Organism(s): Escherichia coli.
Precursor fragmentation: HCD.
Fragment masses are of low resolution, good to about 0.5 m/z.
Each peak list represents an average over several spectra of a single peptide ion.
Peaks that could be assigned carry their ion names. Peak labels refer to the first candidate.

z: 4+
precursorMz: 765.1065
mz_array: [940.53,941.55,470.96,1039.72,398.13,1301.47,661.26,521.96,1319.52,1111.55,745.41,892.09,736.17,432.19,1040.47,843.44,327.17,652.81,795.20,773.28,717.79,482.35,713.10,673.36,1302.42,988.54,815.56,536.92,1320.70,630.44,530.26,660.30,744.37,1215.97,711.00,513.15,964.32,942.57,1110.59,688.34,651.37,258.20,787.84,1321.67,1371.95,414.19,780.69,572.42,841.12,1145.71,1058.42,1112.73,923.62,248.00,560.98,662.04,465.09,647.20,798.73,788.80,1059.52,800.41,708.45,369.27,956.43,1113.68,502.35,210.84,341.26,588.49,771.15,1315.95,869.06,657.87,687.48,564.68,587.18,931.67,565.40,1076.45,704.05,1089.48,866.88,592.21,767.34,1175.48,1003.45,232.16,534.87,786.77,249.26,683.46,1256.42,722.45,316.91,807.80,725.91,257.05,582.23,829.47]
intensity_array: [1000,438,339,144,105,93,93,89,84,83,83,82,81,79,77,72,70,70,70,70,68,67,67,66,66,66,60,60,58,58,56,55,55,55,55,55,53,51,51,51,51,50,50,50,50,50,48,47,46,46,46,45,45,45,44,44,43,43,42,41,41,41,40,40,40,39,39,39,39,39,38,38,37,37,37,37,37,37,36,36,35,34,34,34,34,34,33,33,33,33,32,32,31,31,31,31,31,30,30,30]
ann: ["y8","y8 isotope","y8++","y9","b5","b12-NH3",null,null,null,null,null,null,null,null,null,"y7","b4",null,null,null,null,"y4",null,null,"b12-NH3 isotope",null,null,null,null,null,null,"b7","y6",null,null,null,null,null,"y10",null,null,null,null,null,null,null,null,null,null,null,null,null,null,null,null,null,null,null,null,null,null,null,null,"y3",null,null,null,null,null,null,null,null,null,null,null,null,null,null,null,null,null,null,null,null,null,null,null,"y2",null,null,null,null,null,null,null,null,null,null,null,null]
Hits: {"E[Glu->pyro-Glu]SGAAM[Oxidation]DREEN[Deamidated]ELGVSC[Carbamidomethyl]IAVPVFDIHGR": "90%"}
Theoretical neutral mass: 3056.3968 Da
Explained intensity: 39%
Source protein: DNA-binding transcriptional repressor YiaJ (yiaJ, P37671)
Protein positions: 206-233
Stretches of unproven order: E1-A4, M6-D7, R8-I18, F23-D24, G27-R28